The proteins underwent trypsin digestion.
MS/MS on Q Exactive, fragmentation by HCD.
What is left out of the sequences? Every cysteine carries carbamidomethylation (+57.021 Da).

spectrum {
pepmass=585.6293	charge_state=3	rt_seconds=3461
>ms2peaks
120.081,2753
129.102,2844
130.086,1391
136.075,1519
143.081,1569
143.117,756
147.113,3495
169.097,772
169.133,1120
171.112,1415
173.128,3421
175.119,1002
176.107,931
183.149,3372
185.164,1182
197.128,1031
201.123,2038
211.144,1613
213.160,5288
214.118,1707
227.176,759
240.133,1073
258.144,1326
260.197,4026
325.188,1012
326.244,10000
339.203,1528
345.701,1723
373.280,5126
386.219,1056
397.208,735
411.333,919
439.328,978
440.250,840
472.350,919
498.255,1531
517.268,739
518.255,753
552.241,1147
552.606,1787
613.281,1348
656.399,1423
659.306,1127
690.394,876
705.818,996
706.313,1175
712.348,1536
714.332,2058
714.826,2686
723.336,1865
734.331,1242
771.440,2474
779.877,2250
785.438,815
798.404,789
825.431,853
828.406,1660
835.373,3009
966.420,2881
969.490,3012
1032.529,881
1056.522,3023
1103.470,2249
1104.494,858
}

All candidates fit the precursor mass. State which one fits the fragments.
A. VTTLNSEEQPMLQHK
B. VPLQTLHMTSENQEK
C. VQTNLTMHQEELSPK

B fits best. Matched b and y fragment ions: 3 for A, 12 for B and 2 for C.

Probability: 99%
Peak annotations:
129.102: y1-H2O
130.086: y1-NH3
147.113: y1
169.133: a2
197.128: b2
258.144: y2-H2O
339.203: int. PLQ
440.250: int. PLQT
518.255: y4
552.241: y9 2+
552.606: y14 3+
659.306: y11 2+
690.394: int. PLQTLH
714.332: y12-H2O 2+
714.826: y12-NH3 2+
723.336: y12 2+
734.331: y6
771.440: b7-H2O
779.877: y13 2+
828.406: y14 2+
835.373: y7
966.420: y8
1103.470: y9